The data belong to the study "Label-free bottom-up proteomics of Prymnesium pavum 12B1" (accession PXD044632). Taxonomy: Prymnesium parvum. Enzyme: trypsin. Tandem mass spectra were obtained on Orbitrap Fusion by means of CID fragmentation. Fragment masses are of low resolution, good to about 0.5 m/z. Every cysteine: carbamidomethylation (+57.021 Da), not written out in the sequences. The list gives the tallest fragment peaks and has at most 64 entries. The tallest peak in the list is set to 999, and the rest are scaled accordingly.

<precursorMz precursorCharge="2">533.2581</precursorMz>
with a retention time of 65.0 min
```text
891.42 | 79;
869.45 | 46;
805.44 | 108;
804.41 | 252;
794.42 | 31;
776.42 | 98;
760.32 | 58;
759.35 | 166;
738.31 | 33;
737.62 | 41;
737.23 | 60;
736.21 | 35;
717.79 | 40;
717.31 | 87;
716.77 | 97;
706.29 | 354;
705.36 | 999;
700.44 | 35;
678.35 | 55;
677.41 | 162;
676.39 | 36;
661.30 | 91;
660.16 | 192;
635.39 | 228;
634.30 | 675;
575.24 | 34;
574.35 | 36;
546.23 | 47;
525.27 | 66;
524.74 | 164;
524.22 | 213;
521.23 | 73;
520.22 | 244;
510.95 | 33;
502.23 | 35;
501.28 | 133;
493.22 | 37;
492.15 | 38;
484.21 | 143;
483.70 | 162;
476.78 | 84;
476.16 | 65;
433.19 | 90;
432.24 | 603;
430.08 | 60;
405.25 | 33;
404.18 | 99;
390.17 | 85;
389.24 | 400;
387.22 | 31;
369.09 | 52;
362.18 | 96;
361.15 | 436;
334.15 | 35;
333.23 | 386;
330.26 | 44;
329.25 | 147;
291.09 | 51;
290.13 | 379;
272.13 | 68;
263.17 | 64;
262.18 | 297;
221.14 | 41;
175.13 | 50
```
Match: GGFVANMVDR
Confidence in the match: high
PTMs: none
Molecular formula: C45H72N14O14S
Calculated mass: 1064.5073 Da
Intensity explained: 73%
Bond coverage: 7 of 9
Protein match: Uncharacterized protein (AB1Y20_015497, A0AB34JXC7)
Protein's organism: Prymnesium parvum
Precursor neutral mass: 1064.502 Da
Residues whose order the peaks leave open: G1-F3
Fragment matches: 175.13 y1+; 290.13 y2+; 389.24 y3+; 520.22 y4+; 634.30 y5+; 705.36 y6+; 804.41 y7+; 262.18 b3+; 361.15 b4+; 432.24 b5+; 546.23 b6+; 677.41 b7+; 776.42 b8+; 891.42 b9+; 272.13 y2-H2O+; 759.35 b8-NH3+; 333.23 a4+; 524.22 prec-H2O++; 362.18 b4+ isotope; 390.17 y3+ isotope; 433.19 b5+ isotope; 521.23 y4+ isotope; 635.39 y5+ isotope; 678.35 b7+ isotope; 706.29 y6+ isotope; 760.32 b8-NH3+ isotope; 805.44 y7+ isotope